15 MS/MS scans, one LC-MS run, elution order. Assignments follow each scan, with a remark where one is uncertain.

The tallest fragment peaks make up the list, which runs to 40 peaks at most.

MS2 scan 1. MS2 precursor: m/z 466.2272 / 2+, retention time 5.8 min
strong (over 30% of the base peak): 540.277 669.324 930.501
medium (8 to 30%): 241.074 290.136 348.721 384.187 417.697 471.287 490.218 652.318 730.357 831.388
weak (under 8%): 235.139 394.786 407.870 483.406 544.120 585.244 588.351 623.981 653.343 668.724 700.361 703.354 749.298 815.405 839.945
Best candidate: no confident match

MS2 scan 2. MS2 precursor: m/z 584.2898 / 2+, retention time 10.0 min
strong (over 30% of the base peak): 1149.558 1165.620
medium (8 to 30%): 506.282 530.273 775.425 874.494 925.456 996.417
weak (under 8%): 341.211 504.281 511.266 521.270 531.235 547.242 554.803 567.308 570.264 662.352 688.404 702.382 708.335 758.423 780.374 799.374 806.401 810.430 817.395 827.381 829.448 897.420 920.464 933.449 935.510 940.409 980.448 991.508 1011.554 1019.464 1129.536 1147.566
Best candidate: EIDDKPEPPK
Posterior probability: 80%
Peak assignments: 511.266 = y9-NH3^2; 567.308 = y5; 810.430 = y7; 827.381 = b7; 925.456 = y8

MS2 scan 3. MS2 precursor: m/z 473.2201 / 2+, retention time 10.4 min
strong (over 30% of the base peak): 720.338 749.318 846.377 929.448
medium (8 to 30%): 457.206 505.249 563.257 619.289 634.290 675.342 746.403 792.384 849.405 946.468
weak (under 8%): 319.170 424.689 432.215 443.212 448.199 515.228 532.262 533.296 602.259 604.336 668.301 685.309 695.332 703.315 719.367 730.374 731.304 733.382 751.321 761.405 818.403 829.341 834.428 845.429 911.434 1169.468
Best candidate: VPDAMQER
Posterior probability: 95%
Peak assignments: 432.215 = y3; 563.257 = y4; 634.290 = y5; 731.304 = y6-H2O; 749.318 = y6; 829.341 = y7-NH3; 846.377 = y7

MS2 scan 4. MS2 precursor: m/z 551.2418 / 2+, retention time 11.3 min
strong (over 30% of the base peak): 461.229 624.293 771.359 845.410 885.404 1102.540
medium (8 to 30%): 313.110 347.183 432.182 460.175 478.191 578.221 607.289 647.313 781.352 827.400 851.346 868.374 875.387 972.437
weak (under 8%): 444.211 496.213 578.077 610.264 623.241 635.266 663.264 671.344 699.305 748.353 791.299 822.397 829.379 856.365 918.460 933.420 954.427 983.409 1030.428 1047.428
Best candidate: ESNFYNAEK
Posterior probability: 98%
Peak assignments: 313.110 = b3-H2O; 347.183 = y3; 444.211 = y4-NH3; 460.175 = b4-H2O; 461.229 = y4; 478.191 = b4; 496.213 = int FYNA; 623.241 = b5-H2O; 624.293 = y5; 771.359 = y6; 868.374 = y7-NH3; 885.404 = y7; 954.427 = y8-H2O; 972.437 = y8

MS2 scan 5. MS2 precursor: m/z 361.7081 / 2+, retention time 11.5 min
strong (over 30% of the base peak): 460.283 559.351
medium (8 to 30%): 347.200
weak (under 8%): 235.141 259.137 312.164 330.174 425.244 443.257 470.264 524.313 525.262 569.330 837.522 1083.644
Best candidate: unassigned

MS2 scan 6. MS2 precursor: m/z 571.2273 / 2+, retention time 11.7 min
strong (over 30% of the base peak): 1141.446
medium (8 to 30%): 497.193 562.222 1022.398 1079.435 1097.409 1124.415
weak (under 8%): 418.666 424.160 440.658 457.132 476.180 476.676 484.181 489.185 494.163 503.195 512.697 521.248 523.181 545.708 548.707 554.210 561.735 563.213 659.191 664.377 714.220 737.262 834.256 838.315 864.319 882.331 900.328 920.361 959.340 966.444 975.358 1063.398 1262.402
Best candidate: unidentified

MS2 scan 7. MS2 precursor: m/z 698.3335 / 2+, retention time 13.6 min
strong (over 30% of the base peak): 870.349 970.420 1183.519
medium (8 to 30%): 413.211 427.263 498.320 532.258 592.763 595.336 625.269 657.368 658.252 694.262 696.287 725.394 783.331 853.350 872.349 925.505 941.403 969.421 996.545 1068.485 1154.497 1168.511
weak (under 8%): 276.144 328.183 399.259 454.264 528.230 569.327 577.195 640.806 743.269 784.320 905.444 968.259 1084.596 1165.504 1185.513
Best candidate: not identified

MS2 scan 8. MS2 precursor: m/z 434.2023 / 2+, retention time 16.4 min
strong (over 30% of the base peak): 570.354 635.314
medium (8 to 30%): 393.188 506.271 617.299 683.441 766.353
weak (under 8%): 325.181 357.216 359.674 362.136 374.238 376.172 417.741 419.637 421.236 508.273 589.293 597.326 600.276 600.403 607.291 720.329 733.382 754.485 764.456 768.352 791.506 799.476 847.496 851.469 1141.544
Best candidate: TMEISMR
Posterior probability: 85%
Peak assignments: 362.136 = b3; 393.188 = y3; 506.271 = y4; 617.299 = y5-H2O; 635.314 = y5; 766.353 = y6

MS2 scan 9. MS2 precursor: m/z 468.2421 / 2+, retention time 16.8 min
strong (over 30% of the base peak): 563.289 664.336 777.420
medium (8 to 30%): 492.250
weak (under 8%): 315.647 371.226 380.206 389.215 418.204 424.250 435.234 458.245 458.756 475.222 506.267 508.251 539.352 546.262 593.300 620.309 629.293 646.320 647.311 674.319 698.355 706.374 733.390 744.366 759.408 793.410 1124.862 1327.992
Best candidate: none found

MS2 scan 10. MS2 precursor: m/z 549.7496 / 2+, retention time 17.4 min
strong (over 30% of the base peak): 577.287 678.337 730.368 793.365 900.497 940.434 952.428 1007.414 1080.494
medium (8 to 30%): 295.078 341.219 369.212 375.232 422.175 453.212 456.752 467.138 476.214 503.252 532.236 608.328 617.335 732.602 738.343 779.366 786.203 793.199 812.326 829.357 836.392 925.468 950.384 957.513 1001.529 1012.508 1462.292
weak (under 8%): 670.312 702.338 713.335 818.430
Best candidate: GTFDTSDISR
Posterior probability: 95%
Peak assignments: 375.232 = y3; 577.287 = y5; 678.337 = y6; 793.365 = y7; 940.434 = y8

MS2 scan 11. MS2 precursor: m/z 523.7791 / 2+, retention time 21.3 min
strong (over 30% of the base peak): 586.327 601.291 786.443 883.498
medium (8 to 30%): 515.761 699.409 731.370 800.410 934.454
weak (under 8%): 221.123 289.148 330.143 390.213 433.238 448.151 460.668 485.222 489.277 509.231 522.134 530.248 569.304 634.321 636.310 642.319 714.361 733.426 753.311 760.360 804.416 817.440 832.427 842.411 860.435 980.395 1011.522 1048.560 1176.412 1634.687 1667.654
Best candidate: no peptide assigned

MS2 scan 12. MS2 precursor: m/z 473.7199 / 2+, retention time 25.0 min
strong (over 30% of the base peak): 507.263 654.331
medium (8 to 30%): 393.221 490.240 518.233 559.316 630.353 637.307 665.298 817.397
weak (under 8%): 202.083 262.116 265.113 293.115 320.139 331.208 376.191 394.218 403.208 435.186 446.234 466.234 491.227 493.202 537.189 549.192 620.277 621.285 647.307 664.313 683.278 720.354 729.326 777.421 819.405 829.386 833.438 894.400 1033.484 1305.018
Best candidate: EYFNFAR
Posterior probability: 90%
Peak assignments: 262.116 = int FN; 265.113 = a2; 293.115 = b2; 376.191 = y3-NH3; 393.221 = y3; 490.240 = y4-NH3; 507.263 = y4; 537.189 = b4-NH3; 637.307 = y5-NH3; 654.331 = y5; 683.278 = b5-H2O; 817.397 = y6

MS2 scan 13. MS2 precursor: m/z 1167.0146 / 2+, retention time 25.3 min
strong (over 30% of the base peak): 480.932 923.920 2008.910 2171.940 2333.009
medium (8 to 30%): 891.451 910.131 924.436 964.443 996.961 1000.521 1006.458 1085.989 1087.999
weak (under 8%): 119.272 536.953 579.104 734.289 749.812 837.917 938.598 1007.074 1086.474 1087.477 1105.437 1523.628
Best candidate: none found

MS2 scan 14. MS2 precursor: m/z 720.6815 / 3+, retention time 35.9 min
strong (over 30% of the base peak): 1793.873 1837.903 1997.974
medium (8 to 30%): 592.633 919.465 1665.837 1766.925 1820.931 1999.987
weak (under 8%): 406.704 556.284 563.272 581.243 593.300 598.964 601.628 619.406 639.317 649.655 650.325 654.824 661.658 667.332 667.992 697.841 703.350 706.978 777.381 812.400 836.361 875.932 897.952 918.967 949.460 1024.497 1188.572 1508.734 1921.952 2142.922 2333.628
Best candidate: unassigned

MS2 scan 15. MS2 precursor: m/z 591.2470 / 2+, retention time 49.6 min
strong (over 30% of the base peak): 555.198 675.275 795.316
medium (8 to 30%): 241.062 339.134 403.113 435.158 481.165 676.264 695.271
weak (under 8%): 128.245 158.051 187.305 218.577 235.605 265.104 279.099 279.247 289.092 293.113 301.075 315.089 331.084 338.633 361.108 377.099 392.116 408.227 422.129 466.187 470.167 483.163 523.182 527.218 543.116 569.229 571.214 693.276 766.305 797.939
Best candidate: unidentified

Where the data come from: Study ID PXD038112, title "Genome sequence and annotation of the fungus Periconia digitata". This one is from Periconia digitata. Proteomic data were generated to support genome annotation of the fungus Periconia digitata, grown in several liquid media. Mycelium proteins were extracted sequentially with different buffers and analysed by LC-MS/MS. Recorded for this sample: strain: Y3 (CNCM I-4278); material: mycelium. The proteins underwent trypsin digestion. Measurements were performed with timsTOF Pro as the instrument.